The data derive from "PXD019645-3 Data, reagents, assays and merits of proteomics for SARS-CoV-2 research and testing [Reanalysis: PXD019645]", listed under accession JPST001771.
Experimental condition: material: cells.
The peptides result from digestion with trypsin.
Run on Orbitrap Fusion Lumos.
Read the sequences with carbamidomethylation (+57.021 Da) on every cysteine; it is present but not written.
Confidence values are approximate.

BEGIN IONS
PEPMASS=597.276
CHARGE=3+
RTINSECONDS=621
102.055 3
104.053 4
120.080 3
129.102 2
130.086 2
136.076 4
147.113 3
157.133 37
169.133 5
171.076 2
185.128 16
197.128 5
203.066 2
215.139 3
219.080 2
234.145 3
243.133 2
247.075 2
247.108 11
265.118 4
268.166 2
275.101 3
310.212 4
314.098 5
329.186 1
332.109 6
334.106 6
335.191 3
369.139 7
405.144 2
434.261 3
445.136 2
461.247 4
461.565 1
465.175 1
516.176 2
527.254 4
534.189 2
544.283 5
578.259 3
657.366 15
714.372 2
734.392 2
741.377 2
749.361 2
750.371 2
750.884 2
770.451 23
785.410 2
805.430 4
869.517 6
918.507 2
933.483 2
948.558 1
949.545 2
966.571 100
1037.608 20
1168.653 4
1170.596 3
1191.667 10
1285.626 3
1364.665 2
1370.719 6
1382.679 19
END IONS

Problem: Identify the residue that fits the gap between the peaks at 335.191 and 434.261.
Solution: Peak-to-peak difference 99.070; matches valine (V), residue mass 99.068.

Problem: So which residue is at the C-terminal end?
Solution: K, that is, lysine.

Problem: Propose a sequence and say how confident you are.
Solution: EYDPDDHLIEEVTSK (confidence 99%)

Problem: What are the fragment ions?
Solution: 102.055 (a1), 129.102 (y1-H2O), 130.086 (y1-NH3), 136.076 (Y immonium), 147.113 (y1), 234.145 (y2), 265.118 (a2), 275.101 (b2-H2O), 335.191 (y3), 434.261 (y4), 461.565 (y12+++), 749.361 (y13++), 805.430 (y7), 918.507 (y8), 1170.596 (y10), 1285.626 (y11), 1364.665 (y12-H2O), 1382.679 (y12)